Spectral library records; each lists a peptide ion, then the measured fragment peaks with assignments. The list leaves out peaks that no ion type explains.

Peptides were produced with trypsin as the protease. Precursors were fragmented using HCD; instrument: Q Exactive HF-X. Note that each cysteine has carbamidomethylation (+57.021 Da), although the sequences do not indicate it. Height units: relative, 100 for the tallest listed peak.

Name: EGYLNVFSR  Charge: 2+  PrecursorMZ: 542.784
120.083 43 (imm(F)) | 136.078 100 (imm(Y)) | 158.095 24 (y(1)-NH3) | 175.122 34 (y(1)) | 187.074 11 (b(2)) | 262.155 15 (y(2)) | 350.138 11 (b(3)) | 409.225 41 (y(3))
508.298 35 (y(4)) | 605.311 14 (y(5)-NH3) | 622.339 72 (y(5)) | 735.426 34 (y(6))
Est. probability: 99%

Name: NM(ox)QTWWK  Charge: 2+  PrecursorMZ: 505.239
101.073 11 (imm(Q)) | 104.055 11 (imm(M)) | 129.104 94 (y(1)-H2O) | 130.088 54 (y(1)-NH3) | 147.115 100 (y(1)) | 159.094 40 (imm(W)) | 198.091 22 (b(2)-CH4SO) | 245.063 16 (b(2)-NH3)
262.090 38 (b(2)) | 316.170 12 (y(2)-NH3) | 333.197 77 (y(2)) | 519.280 30 (y(3)) | 620.328 54 (y(4)) | 730.378 16 (y(5)-H2O) | 748.390 34 (y(5))
Est. probability: 99%

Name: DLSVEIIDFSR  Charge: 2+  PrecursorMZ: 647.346
102.057 7 (imm(E)) | 120.083 23 (imm(F)) | 175.122 19 (y(1)) | 201.126 100 (a(2)) | 229.122 54 (b(2)) | 262.153 8 (y(2)) | 298.144 65 (b(3)-H2O) | 316.155 39 (b(3))
397.215 20 (b(4)-H2O) | 409.226 28 (y(3)) | 524.254 26 (y(4)) | 526.255 7 (b(5)-H2O) | 637.339 50 (y(5)) | 750.425 49 (y(6)) | 861.452 11 (y(7)-H2O) | 879.468 86 (y(7))
978.542 30 (y(8)) | 1065.570 43 (y(9))
Est. probability: 99%

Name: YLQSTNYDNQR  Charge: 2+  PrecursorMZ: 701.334
101.073 54 (imm(Q)) | 136.078 92 (imm(Y)) | 175.121 11 (y(1)) | 198.090 7 (internal-QS-H2O) | 216.101 12 (internal-QS) | 242.154 12 (internal-LQ) | 249.164 100 (a(2)) | 277.159 34 (b(2))
303.181 7 (y(2)) | 405.221 16 (b(3)) | 417.227 24 (y(3)) | 532.256 29 (y(4)) | 554.252 43 (y(9)-H2O^2) | 695.322 26 (y(5)) | 809.366 34 (y(6)) | 910.416 34 (y(7))
997.448 94 (y(8)) | 1107.505 9 (y(9)-H2O) | 1108.487 21 (y(9)-NH3) | 1125.507 52 (y(9))
Est. probability: 99%

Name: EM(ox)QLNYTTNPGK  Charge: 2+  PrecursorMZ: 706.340
101.073 16 (imm(Q)) | 102.057 5 (a(1)) | 129.104 7 (y(1)-H2O) | 147.115 12 (y(1)) | 204.138 11 (y(2)) | 213.090 12 (b(2)-CH4SO) | 259.078 47 (b(2)-H2O) | 276.105 14 (internal-M(ox)Q)
277.088 22 (b(2)) | 283.182 7 (y(3)-H2O) | 301.191 100 (y(3)) | 356.196 10 (internal-QLN) | 387.139 80 (b(3)-H2O) | 398.212 6 (y(4)-NH3) | 405.151 15 (b(3)) | 415.236 20 (y(4))
500.226 14 (b(4)-H2O) | 516.287 18 (y(5)) | 559.297 7 (y(10)-H2O^2) | 617.335 36 (y(6)) | 777.328 13 (b(6)-H2O) | 780.401 31 (y(7)) | 877.424 7 (y(8)-NH3) | 894.443 54 (y(8))
1007.525 22 (y(9)) | 1118.556 9 (y(10)-NH3) | 1135.585 17 (y(10))
Est. probability: 99%